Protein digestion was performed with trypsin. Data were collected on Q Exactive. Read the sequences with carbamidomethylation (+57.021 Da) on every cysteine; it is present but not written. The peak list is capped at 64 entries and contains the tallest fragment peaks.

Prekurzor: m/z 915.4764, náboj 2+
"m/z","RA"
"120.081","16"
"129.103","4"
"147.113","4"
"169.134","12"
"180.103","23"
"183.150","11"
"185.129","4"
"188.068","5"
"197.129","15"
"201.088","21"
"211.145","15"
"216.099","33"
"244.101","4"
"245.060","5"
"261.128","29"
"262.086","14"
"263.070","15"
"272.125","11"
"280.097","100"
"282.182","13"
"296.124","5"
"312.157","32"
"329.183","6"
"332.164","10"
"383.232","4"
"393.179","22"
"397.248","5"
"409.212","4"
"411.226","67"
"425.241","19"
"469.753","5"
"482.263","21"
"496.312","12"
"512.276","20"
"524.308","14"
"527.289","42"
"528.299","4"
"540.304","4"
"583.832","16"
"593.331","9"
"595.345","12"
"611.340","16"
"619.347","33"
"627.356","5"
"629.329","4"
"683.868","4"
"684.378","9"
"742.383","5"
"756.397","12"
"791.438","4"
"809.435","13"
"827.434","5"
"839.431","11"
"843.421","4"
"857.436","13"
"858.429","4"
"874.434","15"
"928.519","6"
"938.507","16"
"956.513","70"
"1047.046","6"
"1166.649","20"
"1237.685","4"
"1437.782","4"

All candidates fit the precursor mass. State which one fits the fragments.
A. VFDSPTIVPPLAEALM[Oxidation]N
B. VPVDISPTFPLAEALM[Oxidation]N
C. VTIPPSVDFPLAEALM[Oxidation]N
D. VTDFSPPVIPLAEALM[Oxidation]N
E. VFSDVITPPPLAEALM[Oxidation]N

VPVDISPTFPLAEALM[Oxidation]N, candidate B. For the b and y ions, the match counts are 7 for A, 12 for B, 9 for C, 8 for D and 7 for E.

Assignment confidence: almost certain, 98%
What each peak is: [(280.097, "y2"), (956.513, "b9"), (411.226, "b4"), (216.099, "y2-CH4SO"), (312.157, "internal-PVD"), (261.128, "internal-LM[Oxidation]"), (393.179, "y3"), (201.088, "internal-AE"), (482.263, "internal-PLAEA"), (1166.649, "b11"), (512.276, "internal-PVDIS"), (425.241, "internal-PVDI"), (938.507, "b9-H2O"), (611.340, "b6"), (120.081, "Imm-F"), (263.070, "y2-NH3"), (197.129, "b2"), (211.145, "internal-PL"), (874.434, "y8"), (524.308, "b5"), (262.086, "y2-H2O"), (809.435, "b8"), (282.182, "internal-PLA"), (496.312, "a5"), (595.345, "internal-PLAEAL"), (169.134, "a2"), (183.150, "internal-PL-CO"), (272.125, "internal-AEA"), (332.164, "internal-ALM[Oxidation]"), (593.331, "b6-H2O"), (928.519, "a9"), (329.183, "y3-CH4SO"), (627.356, "internal-PTFPLA"), (383.232, "a4"), (791.438, "b8-H2O"), (185.129, "internal-LA"), (1237.685, "b12"), (1437.782, "b14")]